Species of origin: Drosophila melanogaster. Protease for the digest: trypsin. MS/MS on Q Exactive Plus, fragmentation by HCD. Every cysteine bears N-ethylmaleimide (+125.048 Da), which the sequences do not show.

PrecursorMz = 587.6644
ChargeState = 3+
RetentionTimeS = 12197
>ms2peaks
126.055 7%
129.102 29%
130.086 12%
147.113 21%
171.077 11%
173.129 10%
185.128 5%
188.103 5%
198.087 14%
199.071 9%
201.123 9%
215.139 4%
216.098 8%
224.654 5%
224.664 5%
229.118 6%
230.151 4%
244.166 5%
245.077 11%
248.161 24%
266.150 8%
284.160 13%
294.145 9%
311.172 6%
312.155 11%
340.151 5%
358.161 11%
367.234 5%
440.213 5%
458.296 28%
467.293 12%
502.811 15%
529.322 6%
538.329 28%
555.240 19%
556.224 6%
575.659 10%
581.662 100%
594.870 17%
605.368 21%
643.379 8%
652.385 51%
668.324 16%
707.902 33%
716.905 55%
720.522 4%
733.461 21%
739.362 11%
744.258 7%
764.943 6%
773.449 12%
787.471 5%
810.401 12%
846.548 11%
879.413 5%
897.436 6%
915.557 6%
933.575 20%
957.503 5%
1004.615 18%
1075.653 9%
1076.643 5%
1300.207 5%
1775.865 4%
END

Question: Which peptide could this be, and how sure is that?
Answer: QSIEDLAASLKFPLTK
Probability correct: 99%
Lower-ranked matches: nothing close

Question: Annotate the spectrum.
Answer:
- 129.10: y1-H2O
- 130.09: y1-NH3
- 147.11: y1
- 173.13: SI-CO internal
- 185.13: LA internal
- 188.10: a2
- 198.09: b2-H2O
- 199.07: b2-NH3
- 201.12: SI internal
- 215.14: LT internal
- 216.10: b2
- 229.12: DL internal
- 230.15: y2-H2O
- 245.08: ED internal
- 248.16: y2
- 311.17: b3-H2O
- 312.16: b3-NH3
- 340.15: IED-H2O internal
- 358.16: IED internal
- 367.23: y6^2
- 440.21: b4-H2O
- 458.30: y4
- 467.29: y8^2
- 502.81: y9^2
- 529.32: y10-H2O^2
- 538.33: y10^2
- 555.24: b5-H2O
- 556.22: b5-NH3
- 581.66: precursor-H2O^3
- 594.87: y11^2
- 605.37: y5
- 643.38: y12-H2O^2
- 652.39: y12^2
- 668.32: b6-H2O
- 707.90: y13-H2O^2
- 716.91: y13^2
- 733.46: y6
- 739.36: b7-H2O
- 764.94: y14-NH3^2
- 773.45: y14^2
- 810.40: b8-H2O
- 846.55: y7
- 897.44: b9-H2O
- 933.58: y8
- 1004.62: y9
- 1075.65: y10

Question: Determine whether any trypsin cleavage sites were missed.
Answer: n = 1; after K11.

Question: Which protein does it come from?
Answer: CAAX prenyl protease (ste24a, Q7K172), residues 227 to 242.

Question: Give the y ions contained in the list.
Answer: y1, y2, y4, y5, y6, y7, y8, y9, y10, y11, y12, y13 and y14.

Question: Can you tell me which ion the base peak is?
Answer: m/z 581.662, ion precursor-H2O^3, the whole peptide after loss of water.